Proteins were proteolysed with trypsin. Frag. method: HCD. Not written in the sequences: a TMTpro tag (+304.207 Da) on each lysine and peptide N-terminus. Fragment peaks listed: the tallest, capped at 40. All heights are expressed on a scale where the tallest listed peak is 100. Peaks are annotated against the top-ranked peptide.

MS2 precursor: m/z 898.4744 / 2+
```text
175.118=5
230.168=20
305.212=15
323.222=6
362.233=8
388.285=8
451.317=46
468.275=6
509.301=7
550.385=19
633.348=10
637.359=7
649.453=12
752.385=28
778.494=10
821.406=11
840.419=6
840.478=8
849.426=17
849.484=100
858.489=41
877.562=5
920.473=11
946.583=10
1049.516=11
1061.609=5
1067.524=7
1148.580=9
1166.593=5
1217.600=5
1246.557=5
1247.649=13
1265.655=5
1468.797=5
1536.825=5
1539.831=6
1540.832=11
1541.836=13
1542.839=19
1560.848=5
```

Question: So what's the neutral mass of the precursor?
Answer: Applying (m/z − 1.00728) × 2 yields 1794.934 Da.

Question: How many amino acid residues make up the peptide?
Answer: It has 10 residues.

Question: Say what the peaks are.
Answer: intact tag at 305.212, b1 at 362.233, y1 at 451.317, b2 at 509.301, y2 at 550.385, b3 at 637.359, y3 at 649.453, b4 at 752.385, y4 at 778.494, b5-H3PO4 at 821.406, prec-H3PO4^2+ at 849.484, y5 at 877.562, b6-H3PO4 at 920.473, y6-H3PO4 at 946.583, b7-H3PO4 at 1049.516, y7-H3PO4 at 1061.609, b8-H3PO4 at 1148.580, b8 at 1246.557, b9-H3PO4 at 1247.649

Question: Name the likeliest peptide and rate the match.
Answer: GFQDS(ph)VEVVK [0.99]

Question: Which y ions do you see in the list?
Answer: y1, y2, y3, y4 and y5.

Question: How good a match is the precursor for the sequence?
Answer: m/z calculated: 898.4780. Resulting error: -4.0 ppm.

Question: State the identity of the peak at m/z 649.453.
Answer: m/z 649.453 is labelled y3, which refers to the last 3 residues (VVK), charge 1+.

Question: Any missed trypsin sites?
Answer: None.